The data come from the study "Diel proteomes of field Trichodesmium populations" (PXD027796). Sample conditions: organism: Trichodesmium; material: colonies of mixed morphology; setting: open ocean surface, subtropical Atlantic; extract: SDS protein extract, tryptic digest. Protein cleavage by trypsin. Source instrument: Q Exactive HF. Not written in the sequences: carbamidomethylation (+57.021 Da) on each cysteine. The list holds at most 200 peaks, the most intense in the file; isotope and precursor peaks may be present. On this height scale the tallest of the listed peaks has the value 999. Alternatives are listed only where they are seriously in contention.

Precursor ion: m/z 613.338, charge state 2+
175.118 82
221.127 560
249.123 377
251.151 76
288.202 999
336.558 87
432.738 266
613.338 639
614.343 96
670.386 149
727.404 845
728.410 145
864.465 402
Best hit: TFIHGPLGDLR
P(correct): 0.99
Not ruled out: none found
Elemental formula: C56H88N16O15; Calculated monoisotopic mass: 1224.6615 Da; Matched intensity: 96%; Cleavages seen: 6 of 10; Measured neutral mass: 1224.661 Da; Order not fixed by the main ion series: T1-F2, P6-D9
Peak labels:
mz,ion
175.118,y1
221.127,a2
249.123,b2
251.151,internal IH
288.202,y2
432.738,y8++
613.338,precursor++
670.386,y6
727.404,y7
728.410,y7 13C
864.465,y8